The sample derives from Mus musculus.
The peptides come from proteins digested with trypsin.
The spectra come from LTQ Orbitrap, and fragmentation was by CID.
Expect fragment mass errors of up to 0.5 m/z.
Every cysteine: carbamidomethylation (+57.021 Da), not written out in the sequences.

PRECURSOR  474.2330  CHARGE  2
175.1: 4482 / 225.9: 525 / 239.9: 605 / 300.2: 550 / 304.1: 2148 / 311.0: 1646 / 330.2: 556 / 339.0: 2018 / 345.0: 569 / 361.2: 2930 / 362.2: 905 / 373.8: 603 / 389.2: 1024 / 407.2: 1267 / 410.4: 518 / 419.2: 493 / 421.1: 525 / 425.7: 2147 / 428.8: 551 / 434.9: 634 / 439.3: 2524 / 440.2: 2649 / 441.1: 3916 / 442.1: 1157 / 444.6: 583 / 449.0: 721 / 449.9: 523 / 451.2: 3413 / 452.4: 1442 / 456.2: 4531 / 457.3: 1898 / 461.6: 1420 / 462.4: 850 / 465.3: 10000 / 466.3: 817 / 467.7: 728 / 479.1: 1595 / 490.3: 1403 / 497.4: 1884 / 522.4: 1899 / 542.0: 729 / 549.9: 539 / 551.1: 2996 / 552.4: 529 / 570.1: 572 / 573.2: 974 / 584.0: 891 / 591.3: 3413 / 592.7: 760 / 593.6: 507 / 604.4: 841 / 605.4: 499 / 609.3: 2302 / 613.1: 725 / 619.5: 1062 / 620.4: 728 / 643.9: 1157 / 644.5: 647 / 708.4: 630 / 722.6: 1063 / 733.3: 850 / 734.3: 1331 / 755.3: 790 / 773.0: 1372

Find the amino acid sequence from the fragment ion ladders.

Precursor neutral mass is 946.451 Da (m/z 474.2330, charge state 2+).

For the y series, read from the C-terminus and start from water plus a proton (19.018):
y1 175.1: +156.1 = R
y2 304.1: +129.0 = E
y3 451.2: +147.1 = F
y4 522.4: +71.2 = A
y5 609.3: +86.9 = S
y6 708.4: +99.1 = V
Delta mass, final y ion to intact peptide (MH+): 239.1 = a gap, left open

Together the steps give {239.1}VSAFER, with each open stretch written as its mass.

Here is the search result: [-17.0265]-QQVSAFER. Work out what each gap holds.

- [-17.0265]-QQ: calculated 239.091, observed 239.1
The peptide's calculated mass is 946.451 Da.

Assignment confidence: very strong, 99%
Marked peaks: 175.1 (y1) | 304.1 (y2) | 451.2 (y3) | 465.3 (parent-H2O++) | 479.1 (b5-H2O) | 497.4 (b5) | 522.4 (y4) | 609.3 (y5) | 708.4 (y6) | 755.3 (b7-H2O)